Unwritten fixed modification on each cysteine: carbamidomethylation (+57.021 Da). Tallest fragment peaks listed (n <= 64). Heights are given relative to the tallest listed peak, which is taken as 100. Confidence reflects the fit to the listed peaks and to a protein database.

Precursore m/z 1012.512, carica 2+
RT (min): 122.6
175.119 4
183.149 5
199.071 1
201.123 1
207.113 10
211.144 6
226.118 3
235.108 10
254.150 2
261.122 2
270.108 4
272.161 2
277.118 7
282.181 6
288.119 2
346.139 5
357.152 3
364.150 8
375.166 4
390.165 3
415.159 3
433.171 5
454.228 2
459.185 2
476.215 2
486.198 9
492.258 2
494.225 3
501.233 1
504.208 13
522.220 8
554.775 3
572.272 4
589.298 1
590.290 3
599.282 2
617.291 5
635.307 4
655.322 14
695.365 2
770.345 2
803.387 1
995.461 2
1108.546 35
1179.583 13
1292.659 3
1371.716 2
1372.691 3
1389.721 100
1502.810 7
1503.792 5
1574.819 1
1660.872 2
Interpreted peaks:
175.119 y1 +R
492.258 y4 +SVM
655.322 y5 +Y
770.345 y6 +D
1108.546 y9 +PQL
554.775 y9++
1179.583 y10 +A
590.290 y10++
1292.659 y11 +L
1389.721 y12 +P
695.365 y12++
1502.810 y13 +L
1660.872 y15 +SA
235.108 b2 +SF
364.150 b3 +E
522.220 b5 +SA
635.307 b6 +L
1371.716 y12-H2O
1372.691 y12-NH3
346.139 b3-H2O
433.171 b4-H2O
504.208 b5-H2O
617.291 b6-H2O
207.113 a2
494.225 a5
183.149 internal LP-CO
211.144 internal LP
226.118 internal PQ
254.150 internal SAL-H2O
270.108 internal ESA-H2O
272.161 internal SAL
277.118 internal FE
282.181 internal ALP
288.119 internal ESA
454.228 internal PQLD
Assignment: SFESALPLAPQLDYSVMR (confident)
Modifications: none | Molecular formula: C91H142N22O28S | Theoretical neutral mass: 2023.0085 Da | Explained intensity: 86% | Bonds covered: 11 of 17 | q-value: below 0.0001 | Taxon: Ruegeria pomeroyi | Neutral mass: 2023.009 Da | Order not fixed by the main ion series: S1-F2, S4-A5, P10-L12, S15-M17

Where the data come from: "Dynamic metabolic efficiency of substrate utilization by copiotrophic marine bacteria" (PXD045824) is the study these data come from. Species listed for the study: Alteromonas macleodii and Ruegeria pomeroyi DSS-3. Experimental condition: strain: DSS-3; material: cells; medium: acetate. Proteins were proteolysed with trypsin. Data acquired on Orbitrap Fusion.